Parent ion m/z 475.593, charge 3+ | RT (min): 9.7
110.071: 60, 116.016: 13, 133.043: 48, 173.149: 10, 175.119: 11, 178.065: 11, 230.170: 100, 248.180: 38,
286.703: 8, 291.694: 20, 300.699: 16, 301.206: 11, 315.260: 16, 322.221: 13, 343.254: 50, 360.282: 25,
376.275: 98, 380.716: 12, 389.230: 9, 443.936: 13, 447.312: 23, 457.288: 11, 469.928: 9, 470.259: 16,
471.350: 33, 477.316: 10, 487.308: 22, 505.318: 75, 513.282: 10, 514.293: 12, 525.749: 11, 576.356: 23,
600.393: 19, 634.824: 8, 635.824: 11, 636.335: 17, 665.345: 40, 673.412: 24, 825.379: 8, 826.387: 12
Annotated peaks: y1 +K[TMT6plex] 376.275, y2 +E 505.318, y3 +C[Carbamidomethyl] 665.345, y4 +C[Carbamidomethyl] 825.379, b2 +IK[TMT6plex] 471.350, b3 +E 600.393, b3(2+) 300.699, b4(2+) +C[Carbamidomethyl] 380.716, y2-H2O 487.308, b3-H2O(2+) 291.694, imm. C(cam) 133.043, whole tag 230.170
Sequence: IK[TMT6plex]EC[Carbamidomethyl]C[Carbamidomethyl]EK[TMT6plex] (0.50); or LK[TMT6plex]EC[Carbamidomethyl]C[Carbamidomethyl]EK[TMT6plex] (0.50)
These differ only by I and L, which have the same mass.
Observed mass: 1423.757 Da

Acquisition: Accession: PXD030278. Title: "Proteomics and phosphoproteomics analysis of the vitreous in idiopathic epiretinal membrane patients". Organism: Homo sapiens. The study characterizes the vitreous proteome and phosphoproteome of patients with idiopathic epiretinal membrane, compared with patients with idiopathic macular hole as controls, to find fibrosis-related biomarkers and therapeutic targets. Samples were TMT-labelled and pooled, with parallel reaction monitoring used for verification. Sample details: material: vitreous humor. The sample was digested using trypsin. Instrument = Orbitrap Exploris 480; fragmentation = HCD.